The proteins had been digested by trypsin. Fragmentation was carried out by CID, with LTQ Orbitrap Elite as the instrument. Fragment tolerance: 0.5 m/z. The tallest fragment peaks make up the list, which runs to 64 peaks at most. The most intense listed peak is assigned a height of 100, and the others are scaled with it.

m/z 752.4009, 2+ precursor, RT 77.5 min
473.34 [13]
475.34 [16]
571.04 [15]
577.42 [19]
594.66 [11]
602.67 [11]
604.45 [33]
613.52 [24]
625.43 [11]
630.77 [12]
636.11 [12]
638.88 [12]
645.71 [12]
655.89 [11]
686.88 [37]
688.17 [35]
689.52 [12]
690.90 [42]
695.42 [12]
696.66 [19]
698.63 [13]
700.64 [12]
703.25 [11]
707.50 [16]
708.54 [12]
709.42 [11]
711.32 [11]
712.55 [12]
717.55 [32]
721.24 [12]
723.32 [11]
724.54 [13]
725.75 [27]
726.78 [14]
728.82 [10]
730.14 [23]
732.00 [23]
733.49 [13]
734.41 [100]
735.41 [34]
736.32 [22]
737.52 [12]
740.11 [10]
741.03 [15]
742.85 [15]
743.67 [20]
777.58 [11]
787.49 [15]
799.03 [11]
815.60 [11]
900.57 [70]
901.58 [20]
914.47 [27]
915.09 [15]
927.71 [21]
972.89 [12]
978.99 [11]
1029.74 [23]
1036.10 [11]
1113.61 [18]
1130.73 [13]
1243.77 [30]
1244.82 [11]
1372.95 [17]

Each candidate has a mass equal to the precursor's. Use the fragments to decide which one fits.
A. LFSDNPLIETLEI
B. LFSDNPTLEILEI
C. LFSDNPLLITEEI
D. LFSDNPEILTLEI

Answer A: LFSDNPLIETLEI. Matches among the b and y ions: 11 for A, 5 for B, 8 for C and 7 for D.

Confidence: 99%
What each peak is:
475.34 y_4
604.45 y_5 +E
717.55 y_6 +I
927.71 y_8 +PL
577.42 b_5
787.49 b_7 +PL
900.57 b_8 +I
1029.74 b_9 +E
1130.73 b_10 +T
1243.77 y_11 or b_11
743.67 precursor-18^2
901.58 b_8 13C